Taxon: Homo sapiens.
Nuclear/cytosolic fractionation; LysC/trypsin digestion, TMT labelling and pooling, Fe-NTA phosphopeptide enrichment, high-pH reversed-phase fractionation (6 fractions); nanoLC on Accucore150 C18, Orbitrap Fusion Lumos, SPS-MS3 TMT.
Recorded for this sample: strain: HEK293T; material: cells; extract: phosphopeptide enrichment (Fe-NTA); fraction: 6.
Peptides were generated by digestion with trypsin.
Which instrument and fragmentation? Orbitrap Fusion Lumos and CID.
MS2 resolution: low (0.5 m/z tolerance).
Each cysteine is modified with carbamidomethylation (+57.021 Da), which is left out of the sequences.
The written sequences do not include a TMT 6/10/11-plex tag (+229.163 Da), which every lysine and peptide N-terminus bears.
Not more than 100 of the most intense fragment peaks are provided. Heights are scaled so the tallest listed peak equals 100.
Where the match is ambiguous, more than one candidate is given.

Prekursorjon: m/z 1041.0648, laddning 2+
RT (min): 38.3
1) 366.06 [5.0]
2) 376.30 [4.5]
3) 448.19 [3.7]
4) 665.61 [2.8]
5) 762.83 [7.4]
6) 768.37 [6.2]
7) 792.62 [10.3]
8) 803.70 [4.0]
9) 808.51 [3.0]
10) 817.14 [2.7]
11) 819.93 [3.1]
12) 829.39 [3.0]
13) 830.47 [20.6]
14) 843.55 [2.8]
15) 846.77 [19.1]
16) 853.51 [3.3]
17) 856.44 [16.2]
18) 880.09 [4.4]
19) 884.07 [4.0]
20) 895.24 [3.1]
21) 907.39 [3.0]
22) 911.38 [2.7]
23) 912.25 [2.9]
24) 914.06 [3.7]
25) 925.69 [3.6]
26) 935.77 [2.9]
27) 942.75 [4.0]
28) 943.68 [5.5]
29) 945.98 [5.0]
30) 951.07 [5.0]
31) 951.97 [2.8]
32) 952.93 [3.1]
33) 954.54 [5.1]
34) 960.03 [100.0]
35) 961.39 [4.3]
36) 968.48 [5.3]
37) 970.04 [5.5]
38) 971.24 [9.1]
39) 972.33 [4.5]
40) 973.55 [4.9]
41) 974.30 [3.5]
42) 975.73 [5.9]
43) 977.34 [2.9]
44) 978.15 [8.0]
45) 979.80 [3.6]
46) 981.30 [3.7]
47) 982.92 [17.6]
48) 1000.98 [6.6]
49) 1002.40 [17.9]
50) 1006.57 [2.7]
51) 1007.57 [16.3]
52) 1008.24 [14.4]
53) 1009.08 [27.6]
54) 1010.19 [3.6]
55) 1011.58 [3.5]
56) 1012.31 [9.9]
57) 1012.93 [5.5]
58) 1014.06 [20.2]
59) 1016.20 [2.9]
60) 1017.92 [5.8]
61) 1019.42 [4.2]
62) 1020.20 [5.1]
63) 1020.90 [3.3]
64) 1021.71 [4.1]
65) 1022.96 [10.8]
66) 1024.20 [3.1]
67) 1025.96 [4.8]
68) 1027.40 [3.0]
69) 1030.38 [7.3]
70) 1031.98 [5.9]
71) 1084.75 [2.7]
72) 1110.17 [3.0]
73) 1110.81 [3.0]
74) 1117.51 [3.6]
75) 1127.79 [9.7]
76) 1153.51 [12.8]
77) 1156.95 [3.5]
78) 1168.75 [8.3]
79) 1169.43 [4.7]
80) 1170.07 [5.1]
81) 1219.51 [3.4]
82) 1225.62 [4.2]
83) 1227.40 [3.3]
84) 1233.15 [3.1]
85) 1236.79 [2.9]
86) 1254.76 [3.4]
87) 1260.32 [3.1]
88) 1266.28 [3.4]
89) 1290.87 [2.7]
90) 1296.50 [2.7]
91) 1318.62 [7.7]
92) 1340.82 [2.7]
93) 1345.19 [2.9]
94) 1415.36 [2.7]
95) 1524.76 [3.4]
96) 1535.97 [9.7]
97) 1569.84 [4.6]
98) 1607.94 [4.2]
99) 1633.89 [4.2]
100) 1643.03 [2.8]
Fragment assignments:
| m/z | ion |
|---|---|
| 376.30 | y1 +K |
| 830.47 | y3 +PK |
| 1225.62 | y6 +DLS[Phospho] |
| 1633.89 | y10 |
| 448.19 | b2 +M[Oxidation]A |
| 856.44 | b6 |
| 971.24 | b7 +D |
| 1127.79 | y6-H3PO4 |
| 1535.97 | y10-H3PO4 |
| 1153.51 | b9-H3PO4 |
| 1607.94 | b11-H3PO4 |
| 972.33 | b7 13C |
Top hit: M[Oxidation]APPVDDLS[Phospho]PKK, 0.99
Modified residues: oxidation on M1 and phosphorylation on S9 | Calculated mass: 2080.1248 Da | Error: -4.7 ppm | Backbone bonds with an ion: 5 of 11 | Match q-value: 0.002 | Protein: PHD finger protein 3 (PHF3, Q92576) | Organism: Homo sapiens | Observed mass: 2080.115 Da